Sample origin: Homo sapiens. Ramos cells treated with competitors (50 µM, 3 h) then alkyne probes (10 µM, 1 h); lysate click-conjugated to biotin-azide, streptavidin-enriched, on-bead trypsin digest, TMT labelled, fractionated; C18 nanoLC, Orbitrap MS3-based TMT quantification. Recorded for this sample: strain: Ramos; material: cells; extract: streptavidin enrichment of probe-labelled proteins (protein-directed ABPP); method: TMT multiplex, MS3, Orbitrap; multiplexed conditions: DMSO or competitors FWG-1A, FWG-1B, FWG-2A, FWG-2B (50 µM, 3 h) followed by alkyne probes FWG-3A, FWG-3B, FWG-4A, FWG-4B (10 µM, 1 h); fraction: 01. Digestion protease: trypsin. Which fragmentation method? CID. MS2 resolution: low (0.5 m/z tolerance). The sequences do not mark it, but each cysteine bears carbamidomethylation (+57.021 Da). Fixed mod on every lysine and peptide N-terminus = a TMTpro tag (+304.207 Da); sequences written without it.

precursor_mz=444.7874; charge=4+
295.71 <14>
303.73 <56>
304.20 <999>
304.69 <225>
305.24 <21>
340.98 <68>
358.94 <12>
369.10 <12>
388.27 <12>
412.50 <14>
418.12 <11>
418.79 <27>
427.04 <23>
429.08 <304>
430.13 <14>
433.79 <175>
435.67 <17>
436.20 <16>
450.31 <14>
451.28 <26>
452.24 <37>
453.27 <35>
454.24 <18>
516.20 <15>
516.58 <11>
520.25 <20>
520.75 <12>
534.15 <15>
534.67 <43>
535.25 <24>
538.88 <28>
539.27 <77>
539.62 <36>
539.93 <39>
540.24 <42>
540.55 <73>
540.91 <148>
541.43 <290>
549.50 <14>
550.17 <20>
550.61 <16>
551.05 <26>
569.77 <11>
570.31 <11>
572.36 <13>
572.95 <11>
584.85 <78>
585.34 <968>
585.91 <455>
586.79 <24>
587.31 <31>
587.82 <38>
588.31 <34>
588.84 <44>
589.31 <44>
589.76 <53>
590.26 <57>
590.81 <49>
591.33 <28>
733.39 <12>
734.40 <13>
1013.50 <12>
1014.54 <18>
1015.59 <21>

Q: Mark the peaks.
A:
- y2^2, 304.20
- b2^2, 418.79
- b5^2, 585.34

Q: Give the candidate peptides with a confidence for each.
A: KVAFDKR
Match probability: 0.85
Not ruled out: something unlisted (confidence 0.15)

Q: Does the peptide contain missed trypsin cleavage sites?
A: 2 missed, following K1 and K6.

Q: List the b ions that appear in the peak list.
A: b2 and b5.

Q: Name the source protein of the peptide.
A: Structural maintenance of chromosomes protein 2 (SMC2, O95347), residues 638 to 644.

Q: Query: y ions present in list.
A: y2.